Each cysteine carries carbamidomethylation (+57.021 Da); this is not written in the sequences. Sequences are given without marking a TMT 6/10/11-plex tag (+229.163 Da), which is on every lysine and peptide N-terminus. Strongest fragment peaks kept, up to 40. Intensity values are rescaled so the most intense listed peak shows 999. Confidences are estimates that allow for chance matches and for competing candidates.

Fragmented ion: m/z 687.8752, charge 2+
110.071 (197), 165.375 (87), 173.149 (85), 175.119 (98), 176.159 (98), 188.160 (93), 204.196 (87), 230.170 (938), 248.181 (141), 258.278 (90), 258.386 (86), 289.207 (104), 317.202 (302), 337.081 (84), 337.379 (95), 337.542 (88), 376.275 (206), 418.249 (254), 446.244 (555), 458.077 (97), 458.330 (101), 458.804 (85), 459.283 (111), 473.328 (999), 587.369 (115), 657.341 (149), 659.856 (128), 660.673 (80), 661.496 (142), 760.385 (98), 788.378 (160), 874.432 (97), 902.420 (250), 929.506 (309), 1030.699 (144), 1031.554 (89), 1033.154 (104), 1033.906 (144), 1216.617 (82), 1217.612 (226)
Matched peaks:
  376.28 y1
  473.33 y2
  587.37 y3
  929.51 y6
  317.20 b1
  446.24 b2
  657.34 b4
  788.38 b5
  902.42 b6
  289.21 a1
  418.25 a2
  760.39 a5
  874.43 a6
  230.17 intact tag
Best hit: SEPNMNPK - 99%
Modified residues: only the fixed ones | Molecular formula: C53[13C]8H101N13[15N]2O18S | Monoisotopic mass: 1373.7379 Da | Matched intensity: 61% | Bond coverage: 6 of 7 | Protein: Myoferlin (Myof, Q69ZN7) | Residues: 1975-1982 | Taxon: Mus musculus

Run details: The sample comes from Mus musculus. Sample details: material: primary lung fibroblasts; tmt channels: control, hypoosmotic, hyperosmotic, low temperature, high temperature (duplicates) mixed in one run. The digest was prepared with trypsin. MS/MS on Q Exactive, fragmentation by HCD.